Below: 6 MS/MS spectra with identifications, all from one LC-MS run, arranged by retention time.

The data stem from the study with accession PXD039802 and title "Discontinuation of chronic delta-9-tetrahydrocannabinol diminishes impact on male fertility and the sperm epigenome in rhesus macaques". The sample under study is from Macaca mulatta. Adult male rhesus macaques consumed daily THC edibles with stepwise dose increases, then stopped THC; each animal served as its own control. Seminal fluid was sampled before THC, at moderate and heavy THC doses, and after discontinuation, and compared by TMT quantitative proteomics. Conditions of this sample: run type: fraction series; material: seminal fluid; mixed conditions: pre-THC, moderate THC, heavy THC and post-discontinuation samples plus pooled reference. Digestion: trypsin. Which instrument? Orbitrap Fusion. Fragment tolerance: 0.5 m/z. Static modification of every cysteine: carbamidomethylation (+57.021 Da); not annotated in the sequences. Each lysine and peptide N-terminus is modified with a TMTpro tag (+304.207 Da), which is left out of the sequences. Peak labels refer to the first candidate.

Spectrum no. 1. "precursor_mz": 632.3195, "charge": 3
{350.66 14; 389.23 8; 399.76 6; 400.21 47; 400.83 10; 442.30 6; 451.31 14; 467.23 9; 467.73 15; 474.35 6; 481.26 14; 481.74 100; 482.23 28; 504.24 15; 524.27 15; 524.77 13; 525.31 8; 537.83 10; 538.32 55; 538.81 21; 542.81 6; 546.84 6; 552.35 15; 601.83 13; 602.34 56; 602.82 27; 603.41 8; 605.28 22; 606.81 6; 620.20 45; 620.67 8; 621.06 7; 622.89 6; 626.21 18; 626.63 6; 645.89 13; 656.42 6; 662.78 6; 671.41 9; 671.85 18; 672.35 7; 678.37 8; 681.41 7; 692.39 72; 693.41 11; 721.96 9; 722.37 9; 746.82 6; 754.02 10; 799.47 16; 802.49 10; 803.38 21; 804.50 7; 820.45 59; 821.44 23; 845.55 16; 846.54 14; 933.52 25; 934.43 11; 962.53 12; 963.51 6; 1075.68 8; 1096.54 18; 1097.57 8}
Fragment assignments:
y3 +VDR: 389.23
y4 +D: 504.24
y5 +T: 605.28
y6 +S: 692.39
y7 +Q: 820.45
y8 +I: 933.52
y8^2+: 467.73
y9 +Y: 1096.54
y11^2+ +Q(+0.98)V: 662.78
b1 +H: 442.30
b3^2+ +EQ(+0.98): 350.66
b4 +V: 799.47
b4^2+: 400.21
b5 +Y: 962.53
b5^2+: 481.74
b6 +I: 1075.68
b6^2+: 538.32
b7^2+ +Q: 602.34
b8^2+ +S: 645.89
b10^2+ +TD: 754.02
b11^2+ or y7-NH3: 803.38
y6 13C: 693.41
y7 13C: 821.44
y8 13C: 934.43
b5 13C: 963.51
y9 13C: 1097.57
Call: HEQ(+0.98)VYIQSTDVDR 95%

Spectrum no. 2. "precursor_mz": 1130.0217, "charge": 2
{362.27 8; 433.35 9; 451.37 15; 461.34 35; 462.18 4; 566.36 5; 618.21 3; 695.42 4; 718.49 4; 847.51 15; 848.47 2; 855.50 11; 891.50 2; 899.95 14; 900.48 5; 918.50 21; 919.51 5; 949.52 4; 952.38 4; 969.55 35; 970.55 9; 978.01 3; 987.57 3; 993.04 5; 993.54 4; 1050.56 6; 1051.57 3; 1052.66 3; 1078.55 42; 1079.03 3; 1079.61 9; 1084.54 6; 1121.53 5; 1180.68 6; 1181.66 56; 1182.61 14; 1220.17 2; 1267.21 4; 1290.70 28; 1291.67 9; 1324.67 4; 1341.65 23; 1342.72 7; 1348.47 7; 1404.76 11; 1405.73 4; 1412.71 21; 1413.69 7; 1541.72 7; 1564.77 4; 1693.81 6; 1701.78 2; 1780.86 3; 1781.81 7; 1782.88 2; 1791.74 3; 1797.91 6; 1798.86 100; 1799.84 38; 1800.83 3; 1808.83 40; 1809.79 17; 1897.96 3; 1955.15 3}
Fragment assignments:
y1 +K: 451.37
y2 +D: 566.36
y3 +E: 695.42
y4 +C: 855.50
y5 +N: 969.55
y6 +N(+0.98): 1084.54
y7 +P: 1181.66
y8 +C: 1341.65
y9 +A: 1412.71
y10 +E: 1541.72
y11 +C: 1701.78
y12 +P: 1798.86
y12^2+: 899.95
y13 +V: 1897.96
y13^2+: 949.52
b1 +G: 362.27
b2 +V: 461.34
b4 +PC: 718.49
b5 +E: 847.51
b6 +A: 918.50
b7 +C: 1078.55
b9 +PN(+0.98): 1290.70
b10 +N: 1404.76
b11 +C: 1564.77
b12 +E: 1693.81
b13 +D: 1808.83
y8-NH3: 1324.67
y12-NH3: 1781.81
b13-NH3: 1791.74
a7: 1050.56
a2 or y1-H2O: 433.35
b2 13C: 462.18
b5 13C: 848.47
b6 13C: 919.51
y5 13C: 970.55
y7 13C: 1182.61
b9 13C: 1291.67
y8 13C: 1342.72
b10 13C: 1405.73
y9 13C: 1413.69
y12-NH3 13C: 1782.88
y12 13C: 1799.84
b13 13C: 1809.79
Call: GVPCEACPN(+0.98)NCEDK 95%

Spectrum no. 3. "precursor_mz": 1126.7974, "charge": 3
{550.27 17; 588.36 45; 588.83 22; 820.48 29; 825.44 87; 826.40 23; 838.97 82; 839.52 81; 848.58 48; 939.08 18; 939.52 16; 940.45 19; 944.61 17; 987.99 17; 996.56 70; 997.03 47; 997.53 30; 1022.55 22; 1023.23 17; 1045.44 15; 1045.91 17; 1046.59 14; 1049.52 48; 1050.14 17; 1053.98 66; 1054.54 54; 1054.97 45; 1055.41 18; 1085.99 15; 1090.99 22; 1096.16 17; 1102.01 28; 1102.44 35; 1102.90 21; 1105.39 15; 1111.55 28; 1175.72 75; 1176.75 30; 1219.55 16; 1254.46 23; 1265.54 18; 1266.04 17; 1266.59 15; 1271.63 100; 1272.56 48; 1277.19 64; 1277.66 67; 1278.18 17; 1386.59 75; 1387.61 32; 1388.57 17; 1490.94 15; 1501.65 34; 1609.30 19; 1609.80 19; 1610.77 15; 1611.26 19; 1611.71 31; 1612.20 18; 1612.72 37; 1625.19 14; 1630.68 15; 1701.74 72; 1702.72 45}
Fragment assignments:
y5: 550.27
y7 +FQ: 825.44
y8 +D: 940.45
y9 +N: 1054.54
y10 +G: 1111.55
y11 +C: 1271.63
y12 +D: 1386.59
y13 +D: 1501.65
y14 +E: 1630.68
y15 +A: 1701.74
y19^2+: 1102.01
y22^2+ +PTE: 1265.54
b4: 848.58
b7 +PTE: 1175.72
b7^2+: 588.36
b11^2+: 838.97
b13^2+ +AE: 939.08
b14^2+ +D: 996.56
b18^2+: 1219.55
b19^2+ +D: 1277.19
y11-NH3: 1254.46
y7 13C: 826.40
b7 13C: 1176.75
y11 13C: 1272.56
y12 13C: 1387.61
y15 13C: 1702.72
Call: RQCVPTEPCEDAEDDCGNDFQCGTGR as its M+1 isotope 99%

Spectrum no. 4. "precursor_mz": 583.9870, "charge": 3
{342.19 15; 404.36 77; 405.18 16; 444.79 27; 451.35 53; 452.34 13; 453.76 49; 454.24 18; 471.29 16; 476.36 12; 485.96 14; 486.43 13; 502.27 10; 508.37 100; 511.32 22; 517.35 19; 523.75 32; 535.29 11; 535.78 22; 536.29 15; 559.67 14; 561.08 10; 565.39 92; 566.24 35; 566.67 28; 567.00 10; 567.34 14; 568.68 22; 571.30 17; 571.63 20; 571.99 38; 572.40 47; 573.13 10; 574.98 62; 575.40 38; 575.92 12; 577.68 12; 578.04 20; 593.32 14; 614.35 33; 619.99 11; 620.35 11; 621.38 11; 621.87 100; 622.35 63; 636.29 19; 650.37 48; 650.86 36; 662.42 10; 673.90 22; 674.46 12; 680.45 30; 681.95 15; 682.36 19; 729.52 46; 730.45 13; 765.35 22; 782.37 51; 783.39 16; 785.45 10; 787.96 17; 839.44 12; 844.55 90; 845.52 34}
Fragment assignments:
y1 +K: 451.35
y2 +G: 508.37
y3 +G: 565.39
y4 +D: 680.45
y6^2+ +PE: 453.76
y7^2+ +D: 511.32
y10^2+ +PID: 673.90
b1 +V: 404.36
b4 +PID: 729.52
b5 +D: 844.55
b6^2+ +P: 471.29
b8^2+ +ED: 593.32
b9^2+ +G: 621.87
b10^2+ +G: 650.37
y4-H2O: 662.42
y1 13C: 452.34
y3 13C: 566.24
b4 13C: 730.45
b5 13C: 845.52
Call: VPIDDPEDGGK 99%

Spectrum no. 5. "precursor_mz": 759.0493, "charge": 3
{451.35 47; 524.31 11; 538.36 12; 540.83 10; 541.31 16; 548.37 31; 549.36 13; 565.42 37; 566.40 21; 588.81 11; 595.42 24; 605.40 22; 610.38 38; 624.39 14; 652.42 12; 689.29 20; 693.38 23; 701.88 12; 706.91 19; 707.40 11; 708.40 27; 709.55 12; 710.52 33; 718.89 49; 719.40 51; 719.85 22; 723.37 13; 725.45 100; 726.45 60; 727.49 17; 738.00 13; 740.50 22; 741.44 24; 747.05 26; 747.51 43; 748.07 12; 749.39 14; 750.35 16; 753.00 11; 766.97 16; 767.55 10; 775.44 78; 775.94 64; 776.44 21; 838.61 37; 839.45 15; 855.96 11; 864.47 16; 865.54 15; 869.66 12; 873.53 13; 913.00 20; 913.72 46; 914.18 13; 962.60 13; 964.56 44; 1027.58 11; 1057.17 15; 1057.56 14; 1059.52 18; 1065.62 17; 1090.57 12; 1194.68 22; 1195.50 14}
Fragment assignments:
y1 +K: 451.35
y2 +N: 565.42
y3 +C: 725.45
y4 +I: 838.61
y6^2+ +NQ: 540.83
y7^2+ +E: 605.40
b3 +DCI: 693.38
b4 +G: 750.35
b6 +DV: 964.56
b7 +T: 1065.62
b8 +E: 1194.68
b10^2+ +NQ: 718.89
b11^2+ +I: 775.44
y2-NH3: 548.37
y3-H2O: 707.40
y3-NH3: 708.40
parent-H2O^3+: 753.00
y2-NH3 13C: 549.36
y3-NH3 13C: 709.55
y3 13C: 726.45
y4 13C: 839.45
b8 13C: 1195.50
Call: DCIGDVTENQICNK as its M+1 isotope 95%

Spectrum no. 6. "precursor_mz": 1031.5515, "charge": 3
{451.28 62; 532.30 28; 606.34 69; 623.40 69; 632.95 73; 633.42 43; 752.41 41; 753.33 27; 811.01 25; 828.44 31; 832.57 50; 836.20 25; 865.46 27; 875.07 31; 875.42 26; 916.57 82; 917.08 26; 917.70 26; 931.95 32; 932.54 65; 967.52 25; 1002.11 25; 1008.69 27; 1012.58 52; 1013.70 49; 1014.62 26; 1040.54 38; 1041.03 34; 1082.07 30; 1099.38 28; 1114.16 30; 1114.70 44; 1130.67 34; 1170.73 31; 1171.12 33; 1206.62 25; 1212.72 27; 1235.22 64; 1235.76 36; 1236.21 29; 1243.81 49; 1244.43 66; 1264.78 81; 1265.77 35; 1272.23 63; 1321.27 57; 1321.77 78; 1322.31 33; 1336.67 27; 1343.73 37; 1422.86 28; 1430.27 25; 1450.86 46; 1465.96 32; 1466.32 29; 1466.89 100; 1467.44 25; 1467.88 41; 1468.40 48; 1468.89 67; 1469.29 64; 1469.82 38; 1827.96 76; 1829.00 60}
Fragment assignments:
y1 +K: 451.28
y3 +GD: 623.40
y4 +E: 752.41
y5 +L: 865.46
y6 +F: 1012.58
y9 +TTE: 1343.73
y13: 1827.96
y14^2+ +K: 1130.67
y16^2+ +IL: 1243.81
b3 +EGD: 606.34
b5 +IL: 832.57
b6 +K: 1264.78
b6^2+: 632.95
b10^2+: 875.07
b13^2+ +TTE: 1040.54
b14^2+ +F: 1114.16
b15^2+ +L: 1171.12
b16^2+ +E: 1235.22
b18^2+ +GD: 1321.27
b12-NH3^2+ or b12-H2O^2+: 967.52
b6 13C: 1265.77
y13 13C: 1829.00
Call: EGDILKPEEETTEFLEGDK as its M+1 isotope 99%